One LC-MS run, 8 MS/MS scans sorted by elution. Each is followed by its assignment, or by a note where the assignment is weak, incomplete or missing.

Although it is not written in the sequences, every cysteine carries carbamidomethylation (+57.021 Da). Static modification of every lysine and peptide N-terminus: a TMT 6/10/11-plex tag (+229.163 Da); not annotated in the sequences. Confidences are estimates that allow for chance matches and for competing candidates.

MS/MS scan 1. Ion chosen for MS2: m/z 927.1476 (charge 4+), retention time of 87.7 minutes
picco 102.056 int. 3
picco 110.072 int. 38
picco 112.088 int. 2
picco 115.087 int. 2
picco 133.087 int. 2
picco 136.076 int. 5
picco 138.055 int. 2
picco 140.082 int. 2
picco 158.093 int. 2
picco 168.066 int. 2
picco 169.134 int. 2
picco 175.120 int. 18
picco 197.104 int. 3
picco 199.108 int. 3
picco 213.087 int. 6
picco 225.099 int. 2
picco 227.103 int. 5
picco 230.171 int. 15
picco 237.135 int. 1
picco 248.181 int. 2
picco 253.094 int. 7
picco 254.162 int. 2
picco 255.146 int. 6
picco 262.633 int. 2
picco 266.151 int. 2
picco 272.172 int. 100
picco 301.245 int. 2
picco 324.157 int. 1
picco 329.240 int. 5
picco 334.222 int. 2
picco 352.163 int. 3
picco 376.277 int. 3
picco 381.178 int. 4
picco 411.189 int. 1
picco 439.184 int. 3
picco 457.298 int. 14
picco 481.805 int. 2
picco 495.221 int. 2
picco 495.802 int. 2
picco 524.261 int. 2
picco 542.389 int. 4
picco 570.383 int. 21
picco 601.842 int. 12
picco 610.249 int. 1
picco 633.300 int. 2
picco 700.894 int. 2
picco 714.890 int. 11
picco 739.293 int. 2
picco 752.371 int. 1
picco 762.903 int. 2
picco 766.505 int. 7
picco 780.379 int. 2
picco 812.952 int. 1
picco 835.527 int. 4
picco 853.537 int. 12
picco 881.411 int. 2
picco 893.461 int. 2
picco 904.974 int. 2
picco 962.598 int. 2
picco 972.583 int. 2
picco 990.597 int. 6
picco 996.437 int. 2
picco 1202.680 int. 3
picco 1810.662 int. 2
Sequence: VQIPVSHPDPEPVS[+79.9663]DNEDDSY[+79.9663]DEEVHDPR
Probability: 55%
Lower-ranked matches: VQIPVSHPDPEPVS[+79.9663]DNEDDS[+79.9663]YDEEVHDPR, 40%; VQIPVSHPDPEPVSDNEDDS[+79.9663]Y[+79.9663]DEEVHDPR, 5%
Same sequence; the site is what is uncertain.
Protein's organism: Mus musculus
Marked peaks for the leading candidate: y1 175.120; y2 272.172; y4 524.261; y4(2+) 262.633; y6 752.371; y7 881.411; y8 996.437; b1 329.240; b2 457.298; b3 570.383; b5 766.505; b6 853.537; b7 990.597; b7(2+) 495.802; b9 1202.680; b9(2+) 601.842; b11(2+) 714.890; b13(2+) 812.952; y1-NH3 158.093; y2-H2O 254.162; y2-NH3 255.146; b6-H2O 835.527; b7-H2O 972.583; b15-H3PO4(2+) 904.974; a1 301.245; a3 542.389; a7 962.598; SH-CO internal 197.104; PE-CO internal 199.108; PD internal 213.087; SH internal 225.099; PE internal 227.103; VH internal 237.135; HD internal 253.094; PEP internal 324.157; VHD internal 352.163; PDPE internal 439.184; EEVH internal 495.221; PVSHPD internal 633.300; immonium E 102.056; immonium H 110.072; immonium R-NH3 112.088; immonium Y 136.076; whole tag 230.171

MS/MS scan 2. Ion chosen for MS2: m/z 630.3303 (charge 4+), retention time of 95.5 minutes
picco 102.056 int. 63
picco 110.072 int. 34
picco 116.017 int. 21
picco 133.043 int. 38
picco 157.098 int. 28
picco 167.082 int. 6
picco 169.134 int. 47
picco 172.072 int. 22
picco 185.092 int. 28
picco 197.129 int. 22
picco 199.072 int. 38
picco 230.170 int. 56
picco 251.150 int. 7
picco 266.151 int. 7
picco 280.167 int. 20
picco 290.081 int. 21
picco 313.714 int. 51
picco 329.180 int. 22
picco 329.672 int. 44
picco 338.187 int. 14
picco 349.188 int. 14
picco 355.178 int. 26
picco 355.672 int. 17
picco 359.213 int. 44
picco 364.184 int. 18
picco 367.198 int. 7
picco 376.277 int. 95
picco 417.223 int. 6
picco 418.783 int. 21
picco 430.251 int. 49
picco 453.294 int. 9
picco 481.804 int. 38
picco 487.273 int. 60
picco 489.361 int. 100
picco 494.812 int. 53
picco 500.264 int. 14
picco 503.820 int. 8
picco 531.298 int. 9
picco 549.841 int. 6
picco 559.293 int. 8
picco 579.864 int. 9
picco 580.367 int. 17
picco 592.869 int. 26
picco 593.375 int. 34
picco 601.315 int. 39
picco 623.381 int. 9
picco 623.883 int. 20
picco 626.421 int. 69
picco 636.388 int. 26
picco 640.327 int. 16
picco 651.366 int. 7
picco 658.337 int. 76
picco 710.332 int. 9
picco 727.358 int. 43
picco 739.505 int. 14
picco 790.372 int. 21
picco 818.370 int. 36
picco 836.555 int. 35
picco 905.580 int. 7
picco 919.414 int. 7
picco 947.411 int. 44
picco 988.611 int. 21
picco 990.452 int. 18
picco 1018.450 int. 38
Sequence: EAGNGCEAISPVTS[+79.9663]PLHLK
Probability: 95%
Lower-ranked matches: none in contention
Calculated mass: 2517.2704 Da
Protein's organism: Mus musculus
Marked peaks: y1 376.277; y2 489.361; y3 626.421; y3(2+) 313.714; y4 739.505; y5 836.555; y5(2+) 418.783; b1 359.213; b2 430.251; b3 487.273; b4 601.315; b5 658.337; b6 818.370; b7 947.411; b8 1018.450; y6-H3PO4 905.580; y6-H3PO4(2+) 453.294; y7-H3PO4(2+) 503.820; b5-H2O 640.327; a6 790.372; a7 919.414; a8 990.452; SP-CO internal 157.098; SP-H2O internal 167.082; PV-CO internal 169.134; GN internal 172.072; SP internal 185.092; PV internal 197.129; LH internal 251.150; CE internal 290.081; immonium E 102.056; immonium H 110.072; immonium C(cam) 133.043; whole tag 230.170

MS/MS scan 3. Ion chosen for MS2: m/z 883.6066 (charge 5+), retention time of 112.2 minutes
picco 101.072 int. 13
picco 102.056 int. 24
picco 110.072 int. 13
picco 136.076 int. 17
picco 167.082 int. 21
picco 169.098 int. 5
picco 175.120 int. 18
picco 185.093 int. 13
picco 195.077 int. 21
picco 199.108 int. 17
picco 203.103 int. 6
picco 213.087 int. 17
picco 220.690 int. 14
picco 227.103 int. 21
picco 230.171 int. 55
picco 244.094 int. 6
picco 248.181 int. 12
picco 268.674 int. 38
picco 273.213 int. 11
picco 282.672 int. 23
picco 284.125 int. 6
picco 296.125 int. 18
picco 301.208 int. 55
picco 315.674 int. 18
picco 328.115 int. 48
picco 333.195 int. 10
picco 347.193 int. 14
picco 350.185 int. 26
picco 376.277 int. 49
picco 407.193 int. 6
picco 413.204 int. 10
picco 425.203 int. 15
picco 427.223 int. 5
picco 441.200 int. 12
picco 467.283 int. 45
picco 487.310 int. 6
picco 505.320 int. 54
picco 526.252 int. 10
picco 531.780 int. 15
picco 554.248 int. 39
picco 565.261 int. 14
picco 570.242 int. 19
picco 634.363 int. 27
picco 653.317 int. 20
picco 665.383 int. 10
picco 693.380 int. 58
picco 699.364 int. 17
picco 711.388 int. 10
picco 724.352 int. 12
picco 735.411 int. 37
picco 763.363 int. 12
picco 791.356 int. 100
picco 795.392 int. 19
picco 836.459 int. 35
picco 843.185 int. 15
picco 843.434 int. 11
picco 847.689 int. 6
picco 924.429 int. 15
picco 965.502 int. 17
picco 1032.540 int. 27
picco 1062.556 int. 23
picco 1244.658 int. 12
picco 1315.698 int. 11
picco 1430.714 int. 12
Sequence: APS[+79.9663]PEPPTEEVAAETNSTPDDLEAQDALS[+79.9663]PETTEEK
Probability: 90%
Lower-ranked matches: none in contention
Calculated mass: 4412.9603 Da
Protein's organism: Mus musculus
Marked peaks: y1 376.277; y2 505.320; y3 634.363; y4 735.411; y5 836.459; y6 965.502; y7 1062.556; y7(2+) 531.780; b1 301.208; b3 565.261; b5 791.356; y2-H2O 487.310; y9-H3PO4 1244.658; y10-H3PO4 1315.698; y11-H3PO4 1430.714; b3-H3PO4 467.283; b5-H3PO4 693.380; a1 273.213; a5 763.363; PD-CO internal 185.093; PT internal 199.108; TT internal 203.103; PD internal 213.087; PE internal 227.103; QD internal 244.094; PDD internal 328.115; EPPT internal 425.203; PDDL internal 441.200; PPTEE internal 554.248; PDDLE internal 570.242; PPTEEV internal 653.317; immonium Q 101.072; immonium E 102.056; whole tag 230.171

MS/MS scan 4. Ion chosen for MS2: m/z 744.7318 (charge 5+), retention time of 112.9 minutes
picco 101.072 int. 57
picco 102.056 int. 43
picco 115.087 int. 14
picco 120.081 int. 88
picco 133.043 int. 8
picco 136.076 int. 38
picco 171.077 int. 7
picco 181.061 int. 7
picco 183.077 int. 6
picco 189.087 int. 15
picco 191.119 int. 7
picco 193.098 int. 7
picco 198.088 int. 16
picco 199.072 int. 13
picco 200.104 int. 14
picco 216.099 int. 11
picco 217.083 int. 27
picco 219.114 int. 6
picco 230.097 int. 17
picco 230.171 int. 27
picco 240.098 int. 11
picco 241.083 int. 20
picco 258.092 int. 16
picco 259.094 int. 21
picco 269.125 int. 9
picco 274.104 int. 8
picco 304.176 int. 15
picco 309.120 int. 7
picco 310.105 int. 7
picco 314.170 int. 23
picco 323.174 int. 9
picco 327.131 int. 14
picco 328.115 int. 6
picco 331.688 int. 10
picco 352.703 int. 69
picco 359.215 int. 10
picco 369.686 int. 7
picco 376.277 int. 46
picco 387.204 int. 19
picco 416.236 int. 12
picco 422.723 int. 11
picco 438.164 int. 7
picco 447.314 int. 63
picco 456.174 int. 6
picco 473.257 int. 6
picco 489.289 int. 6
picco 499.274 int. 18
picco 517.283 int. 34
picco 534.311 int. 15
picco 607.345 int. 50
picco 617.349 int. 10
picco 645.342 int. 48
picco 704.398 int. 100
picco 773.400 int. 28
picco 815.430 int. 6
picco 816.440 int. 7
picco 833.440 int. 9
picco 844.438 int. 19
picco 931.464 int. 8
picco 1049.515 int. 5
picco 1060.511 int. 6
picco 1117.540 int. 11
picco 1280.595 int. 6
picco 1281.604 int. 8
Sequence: EGTQQASEGYFS[+79.9663]QSQEEEFAQSEEPCAK
Probability: 50%
Lower-ranked matches: EGTQQASEGYFSQS[+79.9663]QEEEFAQSEEPCAK, 40%
Same sequence; the site is what is uncertain.
Protein's organism: Mus musculus
Marked peaks for the leading candidate: y1 376.277; y2 447.314; y3 607.345; y3(2+) 304.176; y4 704.398; y4(2+) 352.703; y5 833.440; y7 1049.515; b1 359.215; b2 416.236; b3 517.283; b4 645.342; b5 773.400; b6 844.438; b7 931.464; b8 1060.511; b9 1117.540; b10 1280.595; y5-H2O 815.430; b3-H2O 499.274; a3 489.289; a4 617.349; a6 816.440; SE-CO internal 189.087; FA-CO internal 191.119; QS-H2O internal 198.088; SE-H2O internal 199.072; QA internal 200.104; QS internal 216.099; SE internal 217.083; FA internal 219.114; PC-CO internal 230.097; EE-H2O internal 241.083; PC internal 258.092; EE internal 259.094; SEG internal 274.104; immonium Q 101.072; immonium E 102.056; immonium F 120.081; immonium C(cam) 133.043; immonium Y 136.076; whole tag 230.171; b10 M+1 1281.604

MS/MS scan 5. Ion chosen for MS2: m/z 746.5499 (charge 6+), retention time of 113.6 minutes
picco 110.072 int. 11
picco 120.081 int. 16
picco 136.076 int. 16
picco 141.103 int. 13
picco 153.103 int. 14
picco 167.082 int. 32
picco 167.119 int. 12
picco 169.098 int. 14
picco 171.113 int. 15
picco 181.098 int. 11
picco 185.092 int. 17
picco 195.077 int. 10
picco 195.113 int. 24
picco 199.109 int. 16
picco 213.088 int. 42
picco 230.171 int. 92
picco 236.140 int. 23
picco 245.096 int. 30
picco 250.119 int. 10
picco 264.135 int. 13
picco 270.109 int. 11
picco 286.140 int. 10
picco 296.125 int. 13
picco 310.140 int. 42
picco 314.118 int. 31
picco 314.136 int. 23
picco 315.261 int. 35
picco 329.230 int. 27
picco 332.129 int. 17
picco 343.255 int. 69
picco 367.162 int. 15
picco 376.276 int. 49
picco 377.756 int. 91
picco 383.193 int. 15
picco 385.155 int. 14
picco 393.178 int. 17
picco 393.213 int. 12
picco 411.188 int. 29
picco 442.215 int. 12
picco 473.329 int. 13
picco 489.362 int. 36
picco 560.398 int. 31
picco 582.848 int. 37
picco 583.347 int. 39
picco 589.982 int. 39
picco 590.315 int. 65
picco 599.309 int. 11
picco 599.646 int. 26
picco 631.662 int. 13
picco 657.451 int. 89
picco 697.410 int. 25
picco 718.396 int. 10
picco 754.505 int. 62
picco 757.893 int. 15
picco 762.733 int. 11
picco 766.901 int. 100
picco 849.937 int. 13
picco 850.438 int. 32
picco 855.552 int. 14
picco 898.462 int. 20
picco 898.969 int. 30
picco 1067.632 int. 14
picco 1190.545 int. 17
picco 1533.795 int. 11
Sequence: IPQEPRPSPEGDPS[+79.9663]PPPPPTPM[+15.9949]SALVPDTPPDTPPALK
Probability: 70%
Lower-ranked matches: IPQEPRPS[+79.9663]PEGDPSPPPPPTPM[+15.9949]SALVPDTPPDTPPALK, 20%
Same sequence; the site is what is uncertain.
Protein's organism: Mus musculus
Marked peaks for the leading candidate: y1 376.276; y2 489.362; y3 560.398; y4 657.451; y4(2+) 329.230; y5 754.505; y5(2+) 377.756; y6 855.552; y8 1067.632; y9(2+) 582.848; b1 343.255; b4 697.410; b12(2+) 766.901; b12-H2O(2+) 757.893; b14-H3PO4(2+) 849.937; b15-H3PO4(2+) 898.462; a1 315.261; PA-CO internal 141.103; PS-H2O internal 167.082; PP-CO internal 167.119; PA internal 169.098; PT-CO internal 171.113; PT-H2O internal 181.098; PS internal 185.092; PP internal 195.113; PT internal 199.109; DP internal 213.088; PM[+15.9949] internal 245.096; GDP internal 270.109; SPE-H2O internal 296.125; PPD internal 310.140; PM[+15.9949]S-H2O internal 314.118; SPE internal 314.136; PM[+15.9949]S internal 332.129; PPPT internal 393.213; PSPE internal 411.188; whole tag 230.171; y9(2+) M+1 583.347; b15-H3PO4(2+) M+1 898.969

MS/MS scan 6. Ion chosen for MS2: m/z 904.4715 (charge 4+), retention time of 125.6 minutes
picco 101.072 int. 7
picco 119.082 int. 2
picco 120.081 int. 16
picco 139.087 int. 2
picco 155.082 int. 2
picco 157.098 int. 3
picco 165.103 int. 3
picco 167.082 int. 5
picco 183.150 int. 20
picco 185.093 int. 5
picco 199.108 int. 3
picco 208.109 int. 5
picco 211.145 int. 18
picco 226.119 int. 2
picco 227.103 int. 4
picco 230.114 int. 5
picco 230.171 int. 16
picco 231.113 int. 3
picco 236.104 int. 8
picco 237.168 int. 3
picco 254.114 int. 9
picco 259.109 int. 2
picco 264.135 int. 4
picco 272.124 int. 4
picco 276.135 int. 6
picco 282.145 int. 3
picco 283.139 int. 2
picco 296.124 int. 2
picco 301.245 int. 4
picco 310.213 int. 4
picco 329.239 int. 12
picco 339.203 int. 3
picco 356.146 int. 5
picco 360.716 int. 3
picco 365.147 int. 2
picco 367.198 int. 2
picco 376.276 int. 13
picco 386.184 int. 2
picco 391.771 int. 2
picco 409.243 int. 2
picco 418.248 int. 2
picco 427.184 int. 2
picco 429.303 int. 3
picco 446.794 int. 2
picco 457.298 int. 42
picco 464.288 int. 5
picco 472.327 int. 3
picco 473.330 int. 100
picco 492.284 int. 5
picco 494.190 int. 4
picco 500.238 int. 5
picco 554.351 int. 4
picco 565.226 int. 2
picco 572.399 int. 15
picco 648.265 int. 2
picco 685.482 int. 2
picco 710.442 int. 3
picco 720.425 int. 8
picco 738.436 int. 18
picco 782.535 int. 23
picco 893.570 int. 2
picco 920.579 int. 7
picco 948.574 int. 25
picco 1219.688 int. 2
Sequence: VQPPSPLPSSIDSNSS[+79.9663]PEEATQFQPIVPK
Probability: 50%
Lower-ranked matches: VQPPSPLPSSIDSNS[+79.9663]SPEEATQFQPIVPK, 10%; VQPPSPLPSSIDS[+79.9663]NSSPEEATQFQPIVPK, 10%; VQPPSPLPSSIDSNSSPEEAT[+79.9663]QFQPIVPK, 10%
Same sequence; the site is what is uncertain.
Protein's organism: Mus musculus
Marked peaks for the leading candidate: y1 376.276; y2 473.330; y2(2+) 237.168; y3 572.399; y4 685.482; y5 782.535; y5(2+) 391.771; b1 329.239; b2 457.298; b3 554.351; b5 738.436; b7 948.574; b10 1219.688; y6-NH3 893.570; b5-H2O 720.425; a1 301.245; a2 429.303; a5 710.442; a7 920.579; PS-CO internal 157.098; PS-H2O internal 167.082; PL-CO internal 183.150; PS internal 185.093; PE-CO internal 199.108; PL internal 211.145; QP internal 226.119; PE internal 227.103; TQ internal 230.114; PSS-H2O internal 254.114; PPS-H2O internal 264.135; PSS internal 272.124; QF internal 276.135; PPS internal 282.145; PIV internal 310.213; QPI internal 339.203; PEE internal 356.146; PEEA internal 427.184; PPSPL internal 492.284; PSSID internal 500.238; immonium Q 101.072; immonium F 120.081; whole tag 230.171

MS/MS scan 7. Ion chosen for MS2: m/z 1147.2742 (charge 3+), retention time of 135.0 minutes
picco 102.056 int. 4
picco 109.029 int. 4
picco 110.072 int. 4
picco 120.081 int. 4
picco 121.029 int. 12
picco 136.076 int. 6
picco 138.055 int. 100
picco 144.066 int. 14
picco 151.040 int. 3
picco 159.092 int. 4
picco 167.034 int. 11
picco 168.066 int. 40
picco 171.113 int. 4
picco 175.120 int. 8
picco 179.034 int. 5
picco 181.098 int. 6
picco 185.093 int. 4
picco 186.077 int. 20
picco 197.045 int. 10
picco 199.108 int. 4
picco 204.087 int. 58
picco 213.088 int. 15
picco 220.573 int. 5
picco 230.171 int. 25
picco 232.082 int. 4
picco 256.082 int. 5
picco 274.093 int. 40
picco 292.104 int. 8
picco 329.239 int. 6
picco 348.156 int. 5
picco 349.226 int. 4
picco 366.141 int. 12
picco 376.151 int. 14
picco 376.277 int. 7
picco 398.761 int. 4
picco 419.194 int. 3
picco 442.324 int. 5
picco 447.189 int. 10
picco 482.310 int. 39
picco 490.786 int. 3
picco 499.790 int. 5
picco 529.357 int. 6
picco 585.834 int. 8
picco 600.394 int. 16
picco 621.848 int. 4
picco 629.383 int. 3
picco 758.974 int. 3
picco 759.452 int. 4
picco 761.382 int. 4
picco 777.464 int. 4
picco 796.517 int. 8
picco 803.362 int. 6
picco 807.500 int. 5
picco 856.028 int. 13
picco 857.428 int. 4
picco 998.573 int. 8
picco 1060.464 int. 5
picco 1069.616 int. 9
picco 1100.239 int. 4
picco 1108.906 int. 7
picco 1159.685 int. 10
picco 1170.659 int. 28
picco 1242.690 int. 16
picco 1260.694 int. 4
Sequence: VISAPVSDATPDYAVVTALPPTSTPPT[+79.9663]PPLR
Probability: 45%
Lower-ranked matches: VISAPVSDATPDYAVVTALPPTST[+79.9663]PPTPPLR, 35%; VISAPVSDATPDYAVVTALPPTS[+79.9663]TPPTPPLR, 10%
Same sequence; the site is what is uncertain.
Protein's organism: Mus musculus
Marked peaks for the leading candidate: y1 175.120; y4 482.310; y7 857.428; b1 329.239; b2 442.324; b3 529.357; b4 600.394; b6 796.517; b8 998.573; b9 1069.616; b10 1170.659; y7-H3PO4 759.452; y12-H3PO4 1242.690; y12-H3PO4(2+) 621.848; PDY internal 376.151; PDYA internal 447.189; immonium Y 136.076; whole tag 230.171

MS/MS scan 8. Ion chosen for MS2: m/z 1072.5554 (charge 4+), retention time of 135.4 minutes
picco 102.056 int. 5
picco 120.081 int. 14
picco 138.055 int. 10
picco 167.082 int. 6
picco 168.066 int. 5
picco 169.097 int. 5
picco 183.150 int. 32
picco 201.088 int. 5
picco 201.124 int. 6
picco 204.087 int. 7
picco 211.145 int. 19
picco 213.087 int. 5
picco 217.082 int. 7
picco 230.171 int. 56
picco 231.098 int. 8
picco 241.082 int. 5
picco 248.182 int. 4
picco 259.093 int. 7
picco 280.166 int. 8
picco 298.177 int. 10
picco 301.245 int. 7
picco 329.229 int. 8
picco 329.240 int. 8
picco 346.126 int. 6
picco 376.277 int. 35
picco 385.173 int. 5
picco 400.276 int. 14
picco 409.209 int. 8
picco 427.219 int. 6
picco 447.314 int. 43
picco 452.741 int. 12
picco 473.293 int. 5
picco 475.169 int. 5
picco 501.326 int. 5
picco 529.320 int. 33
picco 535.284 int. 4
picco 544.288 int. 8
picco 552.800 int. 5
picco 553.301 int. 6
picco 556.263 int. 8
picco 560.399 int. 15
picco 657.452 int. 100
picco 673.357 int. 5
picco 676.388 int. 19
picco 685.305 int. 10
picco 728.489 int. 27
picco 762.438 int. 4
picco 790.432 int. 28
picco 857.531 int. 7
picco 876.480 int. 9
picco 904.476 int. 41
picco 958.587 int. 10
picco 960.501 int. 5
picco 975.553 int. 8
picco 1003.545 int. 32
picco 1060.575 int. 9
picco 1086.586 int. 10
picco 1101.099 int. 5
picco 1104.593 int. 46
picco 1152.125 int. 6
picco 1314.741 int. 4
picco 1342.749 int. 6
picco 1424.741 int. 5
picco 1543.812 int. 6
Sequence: VAEFNNVTPLSEEEVTSVKDMS[+79.9663]PSAETEAPLAK
Probability: 70%
Lower-ranked matches: VAEFNNVTPLSEEEVTS[+79.9663]VKDMSPSAETEAPLAK, 15%; VAEFNNVTPLS[+79.9663]EEEVTSVKDMSPSAETEAPLAK, 5%
Same sequence; the site is what is uncertain.
Protein's organism: Mus musculus
Marked peaks for the leading candidate: y1 376.277; y2 447.314; y3 560.399; y4 657.452; y4(2+) 329.229; y5 728.489; y6 857.531; y7 958.587; y11 1342.749; b1 329.240; b2 400.276; b3 529.320; b4 676.388; b5 790.432; b6 904.476; b7 1003.545; b8 1104.593; b10 1314.741; y17-H3PO4(2+) 1101.099; b8-H2O 1086.586; a1 301.245; a3 501.326; a5 762.438; a6 876.480; a7 975.553; AP internal 169.097; PL-CO internal 183.150; AE internal 201.088; VT internal 201.124; PL internal 211.145; ET-H2O internal 213.087; SE internal 217.082; ET internal 231.098; EE-H2O internal 241.082; EE internal 259.093; VTP-H2O internal 280.166; VTP internal 298.177; SEE internal 346.126; PSAE internal 385.173; PLSE internal 427.219; KD internal 473.293; SEEE internal 475.169; PLSEE internal 556.263; PLSEEE internal 685.305; immonium E 102.056; immonium F 120.081; whole tag 230.171

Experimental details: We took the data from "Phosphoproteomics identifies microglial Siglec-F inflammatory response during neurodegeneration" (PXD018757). The biological source of the sample is Mus musculus. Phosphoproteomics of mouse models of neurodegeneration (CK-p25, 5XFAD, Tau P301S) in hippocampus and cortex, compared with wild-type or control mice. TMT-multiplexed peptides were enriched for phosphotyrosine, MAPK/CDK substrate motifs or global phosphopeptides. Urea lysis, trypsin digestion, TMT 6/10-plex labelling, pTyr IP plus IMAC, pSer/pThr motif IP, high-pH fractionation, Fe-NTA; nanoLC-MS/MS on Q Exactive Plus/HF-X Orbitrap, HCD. Experimental condition: method: TMT labelled, phosphopeptide enrichment, LC-MS/MS. The protease used was trypsin. Fragmented by HCD.